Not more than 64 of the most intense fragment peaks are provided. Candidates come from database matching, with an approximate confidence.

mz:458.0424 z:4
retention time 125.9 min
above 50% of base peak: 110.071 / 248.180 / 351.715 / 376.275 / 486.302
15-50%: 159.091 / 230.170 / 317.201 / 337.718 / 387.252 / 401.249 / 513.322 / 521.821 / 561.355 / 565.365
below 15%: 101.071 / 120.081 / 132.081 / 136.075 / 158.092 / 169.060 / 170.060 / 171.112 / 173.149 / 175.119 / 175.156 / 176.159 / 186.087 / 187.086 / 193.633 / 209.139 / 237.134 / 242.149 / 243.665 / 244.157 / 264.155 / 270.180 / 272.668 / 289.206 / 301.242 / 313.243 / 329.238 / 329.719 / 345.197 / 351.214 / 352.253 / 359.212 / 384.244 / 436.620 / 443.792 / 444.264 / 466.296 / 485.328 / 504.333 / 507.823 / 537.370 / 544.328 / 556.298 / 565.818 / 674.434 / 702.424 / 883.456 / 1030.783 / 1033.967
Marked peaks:
| m/z | ion |
|---|---|
| 376.275 | y1 |
| 504.333 | y2 |
| 561.355 | y3 |
| 674.434 | y4 |
| 329.238 | b1 |
| 466.296 | b2 |
| 565.365 | b3 |
| 702.424 | b4 |
| 351.715 | b4++ |
| 401.249 | b5++ |
| 486.302 | b7++ |
| 521.821 | b8++ |
| 244.157 | y2-NH3++ |
| 544.328 | y3-NH3 |
| 272.668 | y3-NH3++ |
| 301.242 | a1 |
| 537.370 | a3 |
| 158.092 | int(GQ-CO) |
| 171.112 | int(LG) |
| 186.087 | int(GQ) |
| 209.139 | int(HV-CO) |
| 237.134 | int(HV) |
| 242.149 | int(LGA) |
| 270.180 | int(VLG) |
| 101.071 | imm. Q |
| 110.071 | imm. H |
| 230.170 | tag ion |
Sequence: [+229.1629]-VHVHVLGALLGQK[+229.1629] (very strong)
Modifications: a TMT 6/10/11-plex tag on the N-terminus and a TMT 6/10/11-plex tag on K13
Chemical formula: C79[13C]8H147N21[15N]2O19
Matched intensity: 60%
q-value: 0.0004
Source protein: Superkiller complex protein 3 (Skic3, F8VPK0)
Observed mass: 1828.140 Da

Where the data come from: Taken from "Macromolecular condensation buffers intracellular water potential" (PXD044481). The material is from Mus musculus. The sample: material: primary lung fibroblasts; tmt channels: control, hypoosmotic, hyperosmotic, low temperature, high temperature (duplicates) mixed in one run. Proteins were digested with trypsin. The mass spectrometer used was Q Exactive, with HCD as the fragmentation method.